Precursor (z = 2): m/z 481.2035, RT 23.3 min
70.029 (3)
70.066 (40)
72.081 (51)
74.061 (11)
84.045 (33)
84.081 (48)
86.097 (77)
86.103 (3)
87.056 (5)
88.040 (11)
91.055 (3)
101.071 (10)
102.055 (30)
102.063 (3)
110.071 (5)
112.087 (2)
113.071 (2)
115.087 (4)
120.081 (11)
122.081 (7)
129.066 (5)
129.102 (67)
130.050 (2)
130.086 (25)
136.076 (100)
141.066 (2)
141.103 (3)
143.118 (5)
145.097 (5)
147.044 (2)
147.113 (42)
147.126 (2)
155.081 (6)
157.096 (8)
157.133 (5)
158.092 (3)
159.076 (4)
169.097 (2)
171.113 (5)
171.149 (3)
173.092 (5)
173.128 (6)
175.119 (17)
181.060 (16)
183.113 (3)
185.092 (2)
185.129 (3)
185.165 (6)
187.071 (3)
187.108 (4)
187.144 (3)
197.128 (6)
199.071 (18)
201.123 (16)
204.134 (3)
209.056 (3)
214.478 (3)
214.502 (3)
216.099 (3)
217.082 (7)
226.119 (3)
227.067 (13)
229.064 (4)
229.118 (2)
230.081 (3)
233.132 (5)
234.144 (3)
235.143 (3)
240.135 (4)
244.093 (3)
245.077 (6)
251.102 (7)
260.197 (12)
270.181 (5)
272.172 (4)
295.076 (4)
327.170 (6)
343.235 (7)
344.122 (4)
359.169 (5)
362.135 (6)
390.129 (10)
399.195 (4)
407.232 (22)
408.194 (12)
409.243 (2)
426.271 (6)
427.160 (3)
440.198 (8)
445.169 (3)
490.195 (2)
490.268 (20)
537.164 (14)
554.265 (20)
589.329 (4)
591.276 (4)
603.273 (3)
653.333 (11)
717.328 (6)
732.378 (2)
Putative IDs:
- EDYM(ox)M(ox)LK: high
Mods: oxidation on M4 and oxidation on M5 | Elemental formula: C40H64N8O15S2 | Calculated mass: 960.3933 Da | Precursor mass error: -0.8 ppm | Share of listed intensity explained: 56% | Bond coverage: 5 of 6 | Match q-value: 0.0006 | Source protein: Ribosomal protein L3 (PANT1444_LOCUS20510, A0A7S0NGC1) | Position in protein: 319-325 | Order not fixed by the main ion series: E1-D2
Peak annotations:
immonium E-H2O 84.045
immonium K-NH3 84.081
immonium L/I 86.097
immonium D 88.040
a1 102.055
y1-H2O 129.102
y1-NH3 130.086
immonium Y 136.076
y1 147.113
a2 217.082
b2-H2O 227.067
b2 245.077
y2 260.197
y5-CH4SO^2 327.170
y3-CH4SO 343.235
y5^2 359.169
b3-H2O 390.129
y3 407.232
y4-CH4SO 490.268
b4-H2O 537.164
y4 554.265
y5-CH4SO 653.333
y5 717.328

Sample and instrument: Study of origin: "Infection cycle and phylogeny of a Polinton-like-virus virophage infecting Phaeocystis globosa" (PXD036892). The study isolates and characterises a virophage (PgVV-14T) that co-infects the alga Phaeocystis globosa together with the giant virus PgV-14T. Proteomics was done on purified viral particles, a virophage-only lysate, and infected versus control cells at early, middle and late infection (4, 6 and 8 h). Conditions of this sample: method: Q Exactive HF. The peptides come from proteins digested with trypsin. Fragment ions were generated by HCD.